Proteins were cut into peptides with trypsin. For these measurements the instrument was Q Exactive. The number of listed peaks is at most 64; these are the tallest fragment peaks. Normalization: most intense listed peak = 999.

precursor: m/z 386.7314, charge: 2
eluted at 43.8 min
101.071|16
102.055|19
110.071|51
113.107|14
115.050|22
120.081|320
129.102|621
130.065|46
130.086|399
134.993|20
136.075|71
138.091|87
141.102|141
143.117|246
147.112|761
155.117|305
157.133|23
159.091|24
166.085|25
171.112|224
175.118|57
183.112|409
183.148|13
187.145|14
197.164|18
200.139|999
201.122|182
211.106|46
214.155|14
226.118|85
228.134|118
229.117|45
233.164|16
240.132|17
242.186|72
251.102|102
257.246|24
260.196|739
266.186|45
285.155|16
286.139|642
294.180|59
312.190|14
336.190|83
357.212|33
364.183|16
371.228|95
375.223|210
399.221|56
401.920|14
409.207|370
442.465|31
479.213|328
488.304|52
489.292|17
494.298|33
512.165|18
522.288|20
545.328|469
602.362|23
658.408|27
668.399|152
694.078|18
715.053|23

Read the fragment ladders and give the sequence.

The precursor is at m/z 386.7314, its charge is 2+, and its neutral mass is 771.448 Da.

y fragments, read from the C-terminus, starting with one water and one proton (19.018):
y1 147.112: +128.094 = K
y2 260.196: +113.084 = L/I
y3 375.223: +115.027 = D
y4 488.304: +113.081 = L/I
y5 545.328: +57.024 = G
y6 658.408: +113.080 = L/I
From the last y ion to the whole peptide (MH+): 114.05 = N

Reading the b ions from the N-terminus, with a proton (1.007) as the start:
b2 228.134: +227.127 = a gap that may be A + R, or L/I + N, or Q + V (this step gives no order)
b3 285.155: +57.021 = G

With a calculated mass of 771.449 Da, NLGIDIK is the matched peptide. Note that the steps do not separate L from I.

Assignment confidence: 99%
Labelled peaks:
- y1, 147.112
- y2, 260.196
- y3, 375.223
- y4, 488.304
- y5, 545.328
- y6, 658.408
- b2, 228.134
- b3, 285.155
- y1-H2O, 129.102
- y1-NH3, 130.086
- y2-H2O, 242.186
- y3-H2O, 357.212
- b2-NH3, 211.106
- a2, 200.139
- int. LG-CO, 143.117
- int. LG, 171.112
- int. ID-CO, 201.122
- int. ID, 229.117
- int. GID, 286.139
- int. LGID, 399.221